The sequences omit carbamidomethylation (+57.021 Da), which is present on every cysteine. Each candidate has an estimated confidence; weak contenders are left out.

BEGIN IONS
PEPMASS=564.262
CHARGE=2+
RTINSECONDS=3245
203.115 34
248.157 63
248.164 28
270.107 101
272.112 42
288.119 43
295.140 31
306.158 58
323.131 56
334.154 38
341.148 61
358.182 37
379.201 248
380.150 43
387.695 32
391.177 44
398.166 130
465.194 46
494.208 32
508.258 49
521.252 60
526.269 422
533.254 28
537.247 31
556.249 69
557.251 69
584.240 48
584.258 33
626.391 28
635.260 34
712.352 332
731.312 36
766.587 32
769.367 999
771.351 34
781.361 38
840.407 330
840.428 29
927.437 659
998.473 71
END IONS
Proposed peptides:
#1 EASAGWFMTK, 0.99
Mods: none
Chemical formula: C51H74N12O15S
Monoisotopic mass: 1126.5117 Da
Bond coverage: 8 of 9
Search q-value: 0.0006
Organism: Flavobacterium johnsoniae
Neutral mass: 1126.509 Da
Stretches of unproven order: T9-K10
Annotation:
248.157	y2
270.107	b3-H2O
288.119	b3
306.158	int WF-CO
334.154	int WF
341.148	b4-H2O
379.201	y3
391.177	int GWF
398.166	b5-H2O
465.194	int WFM
508.258	y4-H2O
526.269	y4
584.240	b6-H2O
712.352	y5
731.312	b7-H2O
769.367	y6
840.407	y7
927.437	y8
998.473	y9

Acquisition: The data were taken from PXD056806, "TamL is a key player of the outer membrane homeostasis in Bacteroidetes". This one is from Flavobacterium johnsoniae. Peptides were generated by digestion with trypsin. Data acquired on timsTOF Pro.